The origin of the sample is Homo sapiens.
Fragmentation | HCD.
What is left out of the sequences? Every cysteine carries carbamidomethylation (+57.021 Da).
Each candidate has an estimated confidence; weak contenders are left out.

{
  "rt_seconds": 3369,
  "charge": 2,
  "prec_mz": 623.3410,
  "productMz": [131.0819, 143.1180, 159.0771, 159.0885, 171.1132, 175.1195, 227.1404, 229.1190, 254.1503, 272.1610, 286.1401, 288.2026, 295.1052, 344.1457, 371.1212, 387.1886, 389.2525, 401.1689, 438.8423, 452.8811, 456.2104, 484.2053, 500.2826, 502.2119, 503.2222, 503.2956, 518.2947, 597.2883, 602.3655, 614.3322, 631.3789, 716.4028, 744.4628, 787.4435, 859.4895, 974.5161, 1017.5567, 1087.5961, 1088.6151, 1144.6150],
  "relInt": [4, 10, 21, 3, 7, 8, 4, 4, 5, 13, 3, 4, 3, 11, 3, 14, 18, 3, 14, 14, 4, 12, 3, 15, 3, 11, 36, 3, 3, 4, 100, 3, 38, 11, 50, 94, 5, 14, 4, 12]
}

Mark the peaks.
131.0819  a2
143.1180  internal GL-CO
159.0771  b2
171.1132  internal GL
175.1195  y1
229.1190  internal LD
254.1503  b3-H2O
272.1610  b3
286.1401  internal GLD
288.2026  y2
344.1457  internal LDD
387.1886  b4
389.2525  y3
401.1689  internal GLDD
484.2053  b5-H2O
500.2826  y4-H2O
502.2119  b5
518.2947  y4
597.2883  b6-H2O
614.3322  precursor-H2O++
631.3789  y5
744.4628  y6
859.4895  y7
974.5161  y8
1087.5961  y9
1144.6150  y10

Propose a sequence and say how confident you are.
TGLDDILETIR (confidence 0.99)

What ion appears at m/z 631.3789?
It is y5 at m/z 631.3789: the last 5 residues (LETIR), charge 1+.

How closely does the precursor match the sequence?
The calculated m/z comes out at 623.3379, for an error of +5.0 ppm.

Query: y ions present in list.
y1, y2, y3, y4, y5, y6, y7, y8, y9 and y10.